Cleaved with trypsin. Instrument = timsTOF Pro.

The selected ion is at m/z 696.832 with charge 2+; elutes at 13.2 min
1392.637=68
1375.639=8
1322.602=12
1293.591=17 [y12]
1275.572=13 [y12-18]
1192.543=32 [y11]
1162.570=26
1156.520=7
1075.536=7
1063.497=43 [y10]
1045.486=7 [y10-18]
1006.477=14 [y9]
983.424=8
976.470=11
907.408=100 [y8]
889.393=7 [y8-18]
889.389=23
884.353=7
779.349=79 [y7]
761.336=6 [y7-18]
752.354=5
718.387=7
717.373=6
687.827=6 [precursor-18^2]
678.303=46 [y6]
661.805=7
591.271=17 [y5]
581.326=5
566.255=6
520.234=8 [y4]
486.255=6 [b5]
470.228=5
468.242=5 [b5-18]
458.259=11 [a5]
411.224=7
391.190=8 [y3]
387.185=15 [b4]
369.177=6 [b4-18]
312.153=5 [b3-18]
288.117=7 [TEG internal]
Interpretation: VTEGVQTSAESER
Posterior probability: 0.99
Modifications: none; Bonds covered: 10 of 12; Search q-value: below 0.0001; Neutral mass: 1391.649 Da; Stretches of unproven order: S11-R13
Probably mixed in: AC(+57.02)SVEEHAVYTK/2 at m/z 697.32, with 411.224 (y3); 581.326 (y5); 718.387 (y6); 884.353 (b8); 976.470 (y8); 983.424 (b9); 1075.536 (y9); 1162.570 (y10); 1322.602 (y11)